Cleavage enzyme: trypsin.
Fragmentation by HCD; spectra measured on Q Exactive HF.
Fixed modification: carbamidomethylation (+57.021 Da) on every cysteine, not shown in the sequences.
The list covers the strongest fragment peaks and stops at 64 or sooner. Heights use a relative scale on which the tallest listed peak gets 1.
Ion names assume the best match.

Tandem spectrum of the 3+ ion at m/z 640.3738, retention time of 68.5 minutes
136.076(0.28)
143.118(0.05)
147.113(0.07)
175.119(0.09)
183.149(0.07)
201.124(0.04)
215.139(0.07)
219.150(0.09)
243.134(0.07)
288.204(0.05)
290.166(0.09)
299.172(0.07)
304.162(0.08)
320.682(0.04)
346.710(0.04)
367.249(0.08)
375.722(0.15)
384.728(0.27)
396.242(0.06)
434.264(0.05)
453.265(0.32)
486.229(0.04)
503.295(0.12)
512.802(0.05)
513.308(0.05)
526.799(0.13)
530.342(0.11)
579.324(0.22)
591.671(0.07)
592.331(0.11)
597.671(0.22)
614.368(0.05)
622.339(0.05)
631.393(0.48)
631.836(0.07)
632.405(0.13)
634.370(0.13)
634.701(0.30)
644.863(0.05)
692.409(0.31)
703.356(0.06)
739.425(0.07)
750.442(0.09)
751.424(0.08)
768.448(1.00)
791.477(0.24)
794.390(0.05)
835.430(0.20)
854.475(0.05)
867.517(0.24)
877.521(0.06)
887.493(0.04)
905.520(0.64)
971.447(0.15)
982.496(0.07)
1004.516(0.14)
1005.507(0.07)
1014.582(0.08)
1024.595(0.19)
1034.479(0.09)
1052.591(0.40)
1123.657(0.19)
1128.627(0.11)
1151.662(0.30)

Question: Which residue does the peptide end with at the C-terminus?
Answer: K, lysine.

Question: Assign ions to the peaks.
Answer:
147.11 y1 +K
530.34 y4 +NLR
631.39 y5 +T
768.45 y6 +H
384.73 y6++
867.52 y7 +V
434.26 y7++
1014.58 y8 +F
1128.63 y9 +N
367.25 b3 +PIR
579.32 b5 +PD
290.17 b5++
692.41 b6 +I
346.71 b6++
791.48 b7 +V
396.24 b7++
905.52 b8 +N
453.27 b8++
1052.59 b9 +F
526.80 b9++
1151.66 b10 +V
644.86 b11++ +H
614.37 y5-NH3
750.44 y6-H2O
751.42 y6-NH3
375.72 y6-H2O++
175.12 b3-H2O++
183.15 a2
877.52 a8
1024.60 a9
1123.66 a10
634.37 parent-H2O+++
634.70 parent-NH3+++

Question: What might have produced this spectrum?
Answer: PIRPDIVNFVHTNLRK, firm

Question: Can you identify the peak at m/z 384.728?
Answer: The peak at m/z 384.728 is assigned to y6++, which represents the last 6 residues (HTNLRK), charge 2+.

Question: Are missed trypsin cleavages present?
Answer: Total missed: 1 (after R15).

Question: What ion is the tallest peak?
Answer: The ion observed at m/z 768.448 is y6. It represents the last 6 residues (HTNLRK), charge 1+.